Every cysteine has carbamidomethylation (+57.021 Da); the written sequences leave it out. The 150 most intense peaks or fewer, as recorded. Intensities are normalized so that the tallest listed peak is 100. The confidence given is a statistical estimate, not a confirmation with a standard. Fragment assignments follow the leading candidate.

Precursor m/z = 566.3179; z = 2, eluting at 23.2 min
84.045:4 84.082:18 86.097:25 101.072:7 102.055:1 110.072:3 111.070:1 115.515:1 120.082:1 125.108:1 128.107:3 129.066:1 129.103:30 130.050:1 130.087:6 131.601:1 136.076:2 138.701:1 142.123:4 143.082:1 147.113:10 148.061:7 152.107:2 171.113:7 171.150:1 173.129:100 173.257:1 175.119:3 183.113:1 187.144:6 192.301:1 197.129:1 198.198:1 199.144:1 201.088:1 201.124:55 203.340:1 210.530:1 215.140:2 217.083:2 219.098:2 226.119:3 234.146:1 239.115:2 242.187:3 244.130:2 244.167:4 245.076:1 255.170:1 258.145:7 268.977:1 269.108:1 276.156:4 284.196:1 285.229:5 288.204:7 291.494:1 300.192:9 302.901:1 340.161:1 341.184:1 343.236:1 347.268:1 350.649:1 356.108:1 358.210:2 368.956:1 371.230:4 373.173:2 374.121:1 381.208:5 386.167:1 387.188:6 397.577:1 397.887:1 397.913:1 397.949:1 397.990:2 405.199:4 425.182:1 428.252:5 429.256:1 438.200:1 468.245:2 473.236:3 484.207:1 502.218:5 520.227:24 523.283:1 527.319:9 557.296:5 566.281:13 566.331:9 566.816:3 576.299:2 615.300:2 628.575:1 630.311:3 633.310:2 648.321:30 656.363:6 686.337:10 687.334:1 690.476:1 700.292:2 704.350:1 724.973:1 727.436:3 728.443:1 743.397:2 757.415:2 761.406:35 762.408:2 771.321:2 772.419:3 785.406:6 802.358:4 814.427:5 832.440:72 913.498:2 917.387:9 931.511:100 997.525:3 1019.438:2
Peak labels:
147.113	y1
276.156	y2
405.199	y3
520.227	y4
648.321	y5
761.406	y6
381.208	y6++
832.440	y7
931.511	y8
201.124	b2
300.192	b3
371.230	b4
727.436	b7
129.103	y1-H2O
130.087	y1-NH3
258.145	y2-H2O
387.188	y3-H2O
502.218	y4-H2O
630.311	y5-H2O
743.397	y6-H2O
814.427	y7-H2O
913.498	y8-H2O
183.113	b2-H2O
173.129	a2
343.236	a4
171.113	internal-VA
171.150	internal-VV-CO
199.144	internal-VV
217.083	internal-DE-CO
242.187	internal-LK
244.130	internal-KD
245.076	internal-DE
284.196	internal-VAL
356.108	internal-DEE-H2O
373.173	internal-KDE
374.121	internal-DEE
428.252	internal-ALKD
84.045	immonium E-H2O
84.082	immonium K-NH3
86.097	immonium L/I
102.055	immonium E
429.256	internal-ALKD isotope
728.443	b7 isotope
762.408	y6 isotope
Assignment: TVVALKDEEK
ID confidence: near certain, 99%
Theoretical neutral mass: 1130.6183 Da; Mass error: +2.6 ppm; Bond coverage: 8 of 9; Protein: Large ribosomal subunit protein uL3 (rplC, A0A0B7H2S9); Cleavage: one end was not made by the enzyme; Order taken from the database: T1-V2

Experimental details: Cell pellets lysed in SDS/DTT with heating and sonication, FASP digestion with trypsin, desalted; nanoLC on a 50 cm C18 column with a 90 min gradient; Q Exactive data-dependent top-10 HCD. Sample conditions: organism: Treponema phagedenis; material: cell pellet. Protease: trypsin. Which instrument? Q Exactive.